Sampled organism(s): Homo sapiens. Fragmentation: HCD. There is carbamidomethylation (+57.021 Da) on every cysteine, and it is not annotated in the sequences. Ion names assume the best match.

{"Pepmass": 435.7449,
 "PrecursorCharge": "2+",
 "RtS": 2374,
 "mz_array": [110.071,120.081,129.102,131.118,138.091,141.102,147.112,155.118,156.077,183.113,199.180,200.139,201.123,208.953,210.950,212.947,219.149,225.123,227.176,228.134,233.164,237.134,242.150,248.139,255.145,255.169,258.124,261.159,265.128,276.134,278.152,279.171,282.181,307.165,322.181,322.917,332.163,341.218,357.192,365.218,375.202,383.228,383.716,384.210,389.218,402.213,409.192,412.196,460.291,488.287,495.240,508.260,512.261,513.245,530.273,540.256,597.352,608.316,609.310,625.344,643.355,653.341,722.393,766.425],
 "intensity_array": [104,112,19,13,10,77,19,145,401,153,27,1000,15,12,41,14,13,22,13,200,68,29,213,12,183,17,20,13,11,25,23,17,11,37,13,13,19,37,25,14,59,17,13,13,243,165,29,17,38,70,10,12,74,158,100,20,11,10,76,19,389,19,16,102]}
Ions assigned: imm(H) at 110.071; imm(F) at 120.081; y1+ at 156.077; int. II-CO at 199.180; a2+ at 200.139; int. II at 227.176; b2+ at 228.134; y2-H2O+ at 237.134; int. IQ at 242.150; int. QF-CO at 248.139; y2+ at 255.145; int. QF at 276.134; y5++ at 322.181; b3+ at 341.218; int. QFV at 375.202; int. IQF at 389.218; y3+ at 402.213; int. IQFV at 488.287; y4-H2O+ at 512.261; y4-NH3+ at 513.245; y4+ at 530.273; y5+ at 643.355
Ranking:
* NIIQFVH, 98%
Elemental formula: C41H63N11O10 | Mass error: -0.8 ppm | Explained intensity: 74% | Neutral mass: 869.475 Da